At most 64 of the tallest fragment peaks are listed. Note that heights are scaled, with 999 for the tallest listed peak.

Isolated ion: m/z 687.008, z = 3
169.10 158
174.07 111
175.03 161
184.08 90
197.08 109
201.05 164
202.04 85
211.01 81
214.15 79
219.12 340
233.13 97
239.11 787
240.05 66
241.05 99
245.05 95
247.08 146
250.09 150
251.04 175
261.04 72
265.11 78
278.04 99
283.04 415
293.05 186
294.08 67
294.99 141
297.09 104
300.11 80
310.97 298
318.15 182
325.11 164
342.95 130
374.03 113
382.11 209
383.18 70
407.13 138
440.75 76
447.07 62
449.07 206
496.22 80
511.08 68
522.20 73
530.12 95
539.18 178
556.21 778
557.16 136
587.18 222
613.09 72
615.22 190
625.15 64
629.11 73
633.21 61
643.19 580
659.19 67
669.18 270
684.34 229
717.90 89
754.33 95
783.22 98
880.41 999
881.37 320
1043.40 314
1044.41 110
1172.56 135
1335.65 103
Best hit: M(+15.99)YAEVNYEYPVKPGVQR (98%)
Molecular formula: C93H139N23O28S; Matched intensity: 45%; Bonds covered: 10 of 16; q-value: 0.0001
Peaks accounted for: 175.03 [y(1)], 556.21 [y(5)], 684.34 [y(6)], 880.41 [y(8)], 440.75 [y(8)++], 1043.40 [y(9)], 522.20 [y(9)++], 1172.56 [y(10)], 587.18 [y(10)++], 1335.65 [y(11)], 310.97 [b(2)], 382.11 [b(3)], 511.08 [b(4)], 539.18 [y(5)-NH3], 659.19 [y(11)-H2O++], 293.05 [b(2)-H2O], 283.04 [a(2)], 383.18 [b(3) isotope], 557.16 [y(5) isotope], 881.37 [y(8) isotope], 1044.41 [y(9) isotope]

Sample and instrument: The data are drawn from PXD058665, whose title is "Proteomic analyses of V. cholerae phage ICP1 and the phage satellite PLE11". Species listed for the study: Vibrio cholerae O1 biovar El Tor str. N16961 and Vibrio phage ICP1_2006_E. The sample: strain: ICP1_2006_Dha_E deltaCRISPR deltacas2-3; material: purified ICP1 virions; genotype: PLE-negative host; treatment: infection with ICP1_2006_Dha_E deltaCRISPR deltacas2-3 at MOI 2.5. Digestion enzyme: trypsin. Spectra from Orbitrap Fusion Lumos, fragmentation method HCD. Fragment m/z values are accurate only to about 0.5.